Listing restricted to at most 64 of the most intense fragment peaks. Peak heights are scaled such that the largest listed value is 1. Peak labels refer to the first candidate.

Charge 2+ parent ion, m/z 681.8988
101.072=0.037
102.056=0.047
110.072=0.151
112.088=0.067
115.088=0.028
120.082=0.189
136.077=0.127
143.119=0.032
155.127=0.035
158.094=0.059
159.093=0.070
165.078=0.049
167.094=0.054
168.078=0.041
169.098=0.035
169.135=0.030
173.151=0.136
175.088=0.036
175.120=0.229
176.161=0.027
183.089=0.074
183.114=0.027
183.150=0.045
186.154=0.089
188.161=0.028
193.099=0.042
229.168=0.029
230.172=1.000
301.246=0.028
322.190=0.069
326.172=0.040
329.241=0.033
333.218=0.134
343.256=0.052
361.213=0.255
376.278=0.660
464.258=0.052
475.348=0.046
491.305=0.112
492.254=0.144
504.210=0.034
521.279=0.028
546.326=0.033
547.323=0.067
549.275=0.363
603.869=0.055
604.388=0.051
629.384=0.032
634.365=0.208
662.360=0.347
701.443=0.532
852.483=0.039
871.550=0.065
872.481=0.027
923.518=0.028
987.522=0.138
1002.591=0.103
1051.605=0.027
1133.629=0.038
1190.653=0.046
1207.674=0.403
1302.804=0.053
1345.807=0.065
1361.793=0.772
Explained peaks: 376.28: y1, 491.31: y2, 604.39: y3, 701.44: y4, 871.55: y6, 1002.59: y7, 361.21: b1, 492.25: b2, 549.28: b3, 662.36: b4, 987.52: b7, 333.22: a1, 464.26: a2, 521.28: a3, 634.37: a4, 326.17: PID internal, 230.17: tag ion
Proposed peptide: (tmt)-MMGLPIDK(tmt)
How sure: high, 99%
Modified residues: a TMT 6/10/11-plex tag on the N-terminus and a TMT 6/10/11-plex tag on K8; Chemical formula: C55[13C]8H109N11[15N]2O15S2; Cleavages seen: 7 of 7; Protein match: Threonine synthase (thrC, Q0K9F9); Residues: 281-288

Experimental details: Sampled organism(s): Cupriavidus necator H16. Sample details: strain: H16; material: cells. The protease used was trypsin. Spectra were acquired on Q Exactive. Multiply charged fragments may be listed at their singly charged m/z, since the data were charge-deconvoluted.